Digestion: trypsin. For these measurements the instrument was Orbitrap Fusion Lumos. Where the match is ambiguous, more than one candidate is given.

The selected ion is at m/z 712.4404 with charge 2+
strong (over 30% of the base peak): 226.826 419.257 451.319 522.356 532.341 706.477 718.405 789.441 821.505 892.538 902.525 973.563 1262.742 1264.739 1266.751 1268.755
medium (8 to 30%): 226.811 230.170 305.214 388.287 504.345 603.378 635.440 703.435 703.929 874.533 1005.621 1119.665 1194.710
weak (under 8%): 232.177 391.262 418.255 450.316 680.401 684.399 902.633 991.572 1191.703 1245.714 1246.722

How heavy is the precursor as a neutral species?
1422.866 Da, from (m/z − 1.00728) × 2.

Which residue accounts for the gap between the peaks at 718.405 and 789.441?
Here the gap is 71.036, a match for alanine (A) with its residue mass of 71.037.

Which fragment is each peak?
y1 (451.319); y2 (522.356); y3 (635.440); y4 (706.477); y5 (821.505); y6 (892.538); y7 (1005.621); b1 (419.257); b2 (532.341); b3 (603.378); b4 (718.405); b5 (789.441); b6 (902.525); b7 (973.563); y6-H2O (874.533); a1 (391.262); a2 (504.345); precursor-H2O(2+) (703.435); precursor-NH3(2+) (703.929); cleaved tag (305.214)

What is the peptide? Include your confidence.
{"[TMTpro]-NIADAIAK[TMTpro]": "very strong"}

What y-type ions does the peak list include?
y1, y2, y3, y4, y5, y6 and y7.

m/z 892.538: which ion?
The identity of the m/z 892.538 peak is y6: the last 6 residues (ADAIAK), charge 1+.